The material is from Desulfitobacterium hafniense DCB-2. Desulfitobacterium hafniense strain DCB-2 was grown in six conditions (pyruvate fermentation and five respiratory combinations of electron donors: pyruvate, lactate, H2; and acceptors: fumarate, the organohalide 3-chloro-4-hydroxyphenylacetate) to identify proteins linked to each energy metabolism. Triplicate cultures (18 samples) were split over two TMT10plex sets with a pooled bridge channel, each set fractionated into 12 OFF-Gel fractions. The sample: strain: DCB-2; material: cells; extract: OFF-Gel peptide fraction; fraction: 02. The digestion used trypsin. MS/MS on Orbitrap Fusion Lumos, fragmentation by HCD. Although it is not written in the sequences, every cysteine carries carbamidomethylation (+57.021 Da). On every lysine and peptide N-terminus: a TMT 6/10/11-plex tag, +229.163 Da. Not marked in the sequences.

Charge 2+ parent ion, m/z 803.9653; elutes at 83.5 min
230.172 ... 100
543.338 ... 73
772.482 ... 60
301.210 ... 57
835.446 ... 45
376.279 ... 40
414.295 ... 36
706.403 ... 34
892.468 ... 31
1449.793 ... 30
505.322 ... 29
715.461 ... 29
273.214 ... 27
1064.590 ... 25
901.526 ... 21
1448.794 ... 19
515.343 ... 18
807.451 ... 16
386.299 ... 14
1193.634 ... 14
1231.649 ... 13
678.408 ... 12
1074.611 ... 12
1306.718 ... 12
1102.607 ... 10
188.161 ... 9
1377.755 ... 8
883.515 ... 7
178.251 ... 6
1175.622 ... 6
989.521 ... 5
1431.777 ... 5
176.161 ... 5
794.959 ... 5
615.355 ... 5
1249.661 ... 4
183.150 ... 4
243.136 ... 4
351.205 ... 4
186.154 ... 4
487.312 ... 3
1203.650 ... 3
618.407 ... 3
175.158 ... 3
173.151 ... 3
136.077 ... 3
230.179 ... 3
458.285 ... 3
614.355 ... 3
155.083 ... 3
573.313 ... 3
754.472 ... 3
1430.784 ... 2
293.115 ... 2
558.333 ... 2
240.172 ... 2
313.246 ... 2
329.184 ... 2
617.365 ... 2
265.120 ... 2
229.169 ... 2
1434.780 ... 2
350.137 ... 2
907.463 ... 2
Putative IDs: {"ALEYEGPIEK": "secure, 99%"}
Calculated mass: 1605.9020 Da; Mass error: +8.8 ppm; Matched intensity: 85%; Bond coverage: 9 of 9; Protein's organism: Desulfitobacterium hafniense; Neutral mass: 1605.916 Da; Stretches of unproven order: none
What each peak is: 376.28 -> y1, 505.32 -> y2, 618.41 -> y3, 715.46 -> y4, 772.48 -> y5, 901.53 -> y6, 1064.59 -> y7, 1193.63 -> y8, 1306.72 -> y9, 301.21 -> b1, 414.30 -> b2, 543.34 -> b3, 706.40 -> b4, 835.45 -> b5, 892.47 -> b6, 989.52 -> b7, 1102.61 -> b8, 1231.65 -> b9, 487.31 -> y2-H2O, 754.47 -> y5-H2O, 883.52 -> y6-H2O, 1175.62 -> y8-H2O, 273.21 -> a1, 386.30 -> a2, 515.34 -> a3, 678.41 -> a4, 807.45 -> a5, 1074.61 -> a8, 1203.65 -> a9, 794.96 -> precursor-H2O 2+, 155.08 -> internal-GP, 243.14 -> internal-LE, 265.12 -> internal-EY-CO, 293.12 -> internal-EY, 350.14 -> internal-YEG, 136.08 -> imm(Y), 230.17 -> whole tag